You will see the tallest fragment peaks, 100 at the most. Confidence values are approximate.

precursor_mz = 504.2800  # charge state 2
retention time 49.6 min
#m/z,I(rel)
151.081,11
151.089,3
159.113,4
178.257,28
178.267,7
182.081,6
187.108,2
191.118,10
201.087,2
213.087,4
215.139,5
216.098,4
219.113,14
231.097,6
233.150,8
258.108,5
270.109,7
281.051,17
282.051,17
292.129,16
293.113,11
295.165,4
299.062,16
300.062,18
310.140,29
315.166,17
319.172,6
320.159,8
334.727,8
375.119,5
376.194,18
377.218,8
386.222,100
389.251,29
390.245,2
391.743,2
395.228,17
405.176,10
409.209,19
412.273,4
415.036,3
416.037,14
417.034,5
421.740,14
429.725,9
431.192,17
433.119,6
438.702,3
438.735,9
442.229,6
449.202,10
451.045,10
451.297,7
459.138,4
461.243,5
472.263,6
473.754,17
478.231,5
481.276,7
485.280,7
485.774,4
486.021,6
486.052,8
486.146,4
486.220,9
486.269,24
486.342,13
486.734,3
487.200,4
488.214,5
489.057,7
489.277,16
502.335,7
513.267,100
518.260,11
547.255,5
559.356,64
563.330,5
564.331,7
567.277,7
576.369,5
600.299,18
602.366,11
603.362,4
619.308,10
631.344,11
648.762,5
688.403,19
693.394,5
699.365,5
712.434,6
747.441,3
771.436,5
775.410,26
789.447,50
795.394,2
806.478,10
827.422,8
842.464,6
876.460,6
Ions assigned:
a(2) 191.118
y(2)-H2O 215.139
b(2) 219.113
y(2) 233.150
b(3) 320.159
y(7)-H2O++ 386.222
y(3) 389.251
y(7)++ 395.228
y(8)-H2O++ 421.740
b(8)-H2O++ 429.725
b(4)-H2O 431.192
b(8)++ 438.735
b(4) 449.202
b(5)-H2O 488.214
y(4) 502.335
y(5) 559.356
b(6) 619.308
y(6) 688.403
y(7)-H2O 771.436
b(7) 775.410
y(7) 789.447
b(8) 876.460
Proposed peptide: FATEGLRTL - 99%
Precursor error: +0.7 ppm
Explained intensity: 37%
Backbone bonds with an ion: 7 of 8
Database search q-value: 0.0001
Probably mixed in: AEQLASVQY (2+), giving y(1) 182.081, b(2) 201.087, y(2) 310.140, y(3) 409.209, b(4) 442.229, b(5) 513.267, y(5) 567.277, b(6) 600.299, b(7) 699.365, b(8) 827.422

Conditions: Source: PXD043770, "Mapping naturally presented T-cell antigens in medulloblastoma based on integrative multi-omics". The sample under study is from Homo sapiens. Experimental condition: material: brain tumor tissue; clinical group: medulloblastoma; extract: HLA class I immunoprecipitation (W6/32). The peptides under study were measured in the absence of a protease digestion step. Acquisition details: instrument Orbitrap Fusion Lumos, fragmentation CID.